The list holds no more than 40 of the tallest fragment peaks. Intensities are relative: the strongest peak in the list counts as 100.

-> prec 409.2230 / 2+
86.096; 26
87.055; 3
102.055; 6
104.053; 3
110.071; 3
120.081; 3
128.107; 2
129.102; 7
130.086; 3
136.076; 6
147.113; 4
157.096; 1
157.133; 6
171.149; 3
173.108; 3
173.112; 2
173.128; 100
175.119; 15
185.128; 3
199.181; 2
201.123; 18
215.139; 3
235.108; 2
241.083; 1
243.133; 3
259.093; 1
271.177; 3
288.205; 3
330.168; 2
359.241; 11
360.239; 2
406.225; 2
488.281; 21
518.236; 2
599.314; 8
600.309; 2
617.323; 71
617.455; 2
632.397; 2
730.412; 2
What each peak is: 175.119 (y1 +R), 288.205 (y2 +L), 359.241 (y3 +A), 488.281 (y4 +E), 617.323 (y5 +E), 730.412 (y6 +L), 201.123 (b2 +SL), 330.168 (b3 +E), 271.177 (y2-NH3), 599.314 (y5-H2O), 600.309 (y5-NH3), 173.128 (a2), 157.133 (int. AL-CO), 185.128 (int. AL), 215.139 (int. LE-CO), 241.083 (int. EE-H2O), 243.133 (int. LE), 259.093 (int. EE), 86.096 (imm. L/I), 102.055 (imm. E)
Assignment: SLEEALR, 0.70; alternatively SLEEAIR, 0.30
Neutral mass: 816.431 Da

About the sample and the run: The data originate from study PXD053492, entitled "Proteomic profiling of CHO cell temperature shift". Sample: Cricetulus griseus. Recorded for this sample: strain: CHO-K1 (monoclonal antibody producing); material: cells; medium: SFM-II; treatment: 37 °C (no shift). Proteolysis was carried out with trypsin. Instrument: Orbitrap Eclipse (fragmentation by HCD).